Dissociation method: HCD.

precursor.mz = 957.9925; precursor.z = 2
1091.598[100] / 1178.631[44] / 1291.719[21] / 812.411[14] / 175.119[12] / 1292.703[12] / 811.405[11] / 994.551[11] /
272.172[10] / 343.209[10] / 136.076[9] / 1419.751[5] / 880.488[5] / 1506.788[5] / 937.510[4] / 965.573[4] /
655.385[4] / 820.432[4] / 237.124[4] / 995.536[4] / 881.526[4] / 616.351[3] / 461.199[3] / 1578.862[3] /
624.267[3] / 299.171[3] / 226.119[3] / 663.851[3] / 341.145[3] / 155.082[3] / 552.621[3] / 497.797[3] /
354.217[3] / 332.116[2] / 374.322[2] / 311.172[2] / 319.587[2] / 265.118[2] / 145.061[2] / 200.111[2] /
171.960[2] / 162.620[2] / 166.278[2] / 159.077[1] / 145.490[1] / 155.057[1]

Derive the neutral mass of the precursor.
It is 1913.970 Da, since (m/z − 1.00728) × 2 gives that value.

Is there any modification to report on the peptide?
Nope.

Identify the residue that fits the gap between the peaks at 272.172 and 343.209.
The step is 71.037; alanine (A) has residue mass 71.037 and matches it.

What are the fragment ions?
y1 +R = 175.119, y2 +P = 272.172, y3 +A = 343.209, y6 +AQI = 655.385, y8 +PQ = 880.488, y9 +G = 937.510, y10 +G = 994.551, y11 +P = 1091.598, y12 +S = 1178.631, y13 +L = 1291.719, y15 +GA = 1419.751, y16 +S = 1506.788, b2 +YT = 265.118, b7 = 624.267, a2 = 237.124, internal GS = 145.061, internal PG = 155.082, internal TG = 159.077, internal PQ = 226.119, Y immonium = 136.076

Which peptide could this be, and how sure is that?
#1 YTGSSGALSPGGPQAQIAPR [0.99]

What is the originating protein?
EMILIN-1 (EMILIN1, Q9Y6C2), residues 32 to 51.

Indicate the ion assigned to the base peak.
The peak at m/z 1091.598 belongs to y11, i.e. the last 11 residues (PGGPQAQIAPR), charge 1+.

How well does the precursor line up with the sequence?
We calculate m/z 957.9870, so the error is +5.7 ppm.

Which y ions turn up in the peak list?
y1, y2, y3, y6, y8, y9, y10, y11, y12, y13, y15 and y16.